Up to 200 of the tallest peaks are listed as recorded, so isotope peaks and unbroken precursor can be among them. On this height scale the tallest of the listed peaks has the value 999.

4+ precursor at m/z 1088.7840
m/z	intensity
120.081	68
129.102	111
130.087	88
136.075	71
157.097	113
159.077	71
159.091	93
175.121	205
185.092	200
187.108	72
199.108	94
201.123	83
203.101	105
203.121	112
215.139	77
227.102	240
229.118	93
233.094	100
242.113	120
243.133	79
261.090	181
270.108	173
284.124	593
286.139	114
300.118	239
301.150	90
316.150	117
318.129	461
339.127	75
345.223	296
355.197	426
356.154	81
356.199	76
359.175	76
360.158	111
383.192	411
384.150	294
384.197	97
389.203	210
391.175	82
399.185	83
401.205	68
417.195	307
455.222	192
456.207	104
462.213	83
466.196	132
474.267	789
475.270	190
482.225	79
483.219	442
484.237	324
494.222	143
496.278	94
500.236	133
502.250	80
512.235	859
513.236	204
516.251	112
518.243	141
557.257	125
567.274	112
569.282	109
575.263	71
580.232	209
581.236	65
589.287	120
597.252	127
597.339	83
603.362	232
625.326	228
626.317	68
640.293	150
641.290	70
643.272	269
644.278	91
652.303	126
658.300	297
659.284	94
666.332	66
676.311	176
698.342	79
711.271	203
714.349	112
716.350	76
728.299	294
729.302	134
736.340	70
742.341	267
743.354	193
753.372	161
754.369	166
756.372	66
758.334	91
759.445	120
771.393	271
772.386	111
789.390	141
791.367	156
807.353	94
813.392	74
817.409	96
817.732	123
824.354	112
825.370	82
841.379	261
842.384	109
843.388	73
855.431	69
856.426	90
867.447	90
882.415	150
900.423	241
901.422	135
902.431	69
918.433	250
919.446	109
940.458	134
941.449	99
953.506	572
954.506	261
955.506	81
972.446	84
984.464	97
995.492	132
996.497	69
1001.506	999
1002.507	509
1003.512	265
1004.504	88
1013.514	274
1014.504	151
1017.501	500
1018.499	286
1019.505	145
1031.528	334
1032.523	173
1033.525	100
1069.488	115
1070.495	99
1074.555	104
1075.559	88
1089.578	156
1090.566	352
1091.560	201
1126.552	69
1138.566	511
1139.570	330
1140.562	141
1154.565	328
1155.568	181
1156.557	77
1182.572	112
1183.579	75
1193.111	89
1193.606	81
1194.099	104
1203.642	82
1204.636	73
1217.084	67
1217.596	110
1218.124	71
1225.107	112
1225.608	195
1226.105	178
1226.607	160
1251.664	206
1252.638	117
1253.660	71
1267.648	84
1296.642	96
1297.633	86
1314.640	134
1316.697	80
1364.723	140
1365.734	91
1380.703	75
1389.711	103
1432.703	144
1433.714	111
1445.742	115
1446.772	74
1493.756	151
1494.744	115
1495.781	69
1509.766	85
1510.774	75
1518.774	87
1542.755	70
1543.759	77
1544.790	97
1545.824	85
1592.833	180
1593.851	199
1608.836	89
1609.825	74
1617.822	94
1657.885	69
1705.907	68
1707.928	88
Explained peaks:
ion	m/z
y1	175.121
y3	345.223
y4	474.267
y5	589.287
y7	791.367
y9	1001.506
y10	1138.566
y11	1251.664
y11 2+	626.317
y12	1364.723
y13	1493.756
y14	1592.833
y15	1705.907
y19 2+	1090.566
y22 2+	1225.107
y27 3+	1013.514
b2	203.101
b3	318.129
b4	417.195
b5	518.243
b6	575.263
b7	676.311
b8	789.390
b9	918.433
b10	1031.528
b13	1314.640
b15	1542.755
y4-NH3 2+	229.118
y5-H2O 2+	286.139
y9-NH3	984.464
y22-CH4SO 2+	1193.111
b2-H2O	185.092
b3-H2O	300.118
b4-H2O	399.185
b5-H2O	500.236
b6-H2O	557.257
b7-H2O	658.300
b8-H2O	771.393
b9-H2O	900.423
b13-H2O	1296.642
a4	389.203
PGD internal	270.108
PEG internal	284.124
TDV internal	316.150
VEM internal	360.158
PEGV internal	383.192
PGDN internal	384.150
PGDNV internal	483.219
PEGVE internal	512.235
PEGVEM internal	643.272
PEGV internal 13C	384.197
y4 13C	475.270
PEGVE internal 13C	513.236
PEGVEM internal 13C	644.278
b9-H2O 13C	901.422
b9-H2O 13C2	902.431
y9 13C	1002.507
y9 13C2	1003.512
b10 13C	1032.523
b10 13C2	1033.525
y10 13C	1139.570
y22-CH4SO 2+ 13C	1193.606
y22-CH4SO 2+ 13C2	1194.099
y22 2+ 13C	1225.608
y22 2+ 13C2	1226.105
y22 2+ 13C3	1226.607
y12 13C	1365.734
b15 13C	1543.759
Candidate peptides:
  TTDVTGTIELPEGVEMVMPGDNVNM(ox)IVELIHPIAMDEGLR - 95%
Mods: oxidation on M25
Elemental formula: C186H307N47O64S4
Mass error: -0.6 ppm
Bonds covered: 25 of 39
Protein match: Elongation factor Tu (tufB, B4F1I0)
Position in protein: 335-374
Species: Proteus mirabilis
Measured neutral mass: 4351.107 Da

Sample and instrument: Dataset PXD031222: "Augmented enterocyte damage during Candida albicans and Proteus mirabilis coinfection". Species listed for the study: Candida albicans and Proteus mirabilis HI4320. Sample conditions: strain: HI4320; medium: KBM cell culture medium; treatment: none (unconditioned medium); time: 5 h. The proteins were cleaved with trypsin. MS used: Q Exactive HF.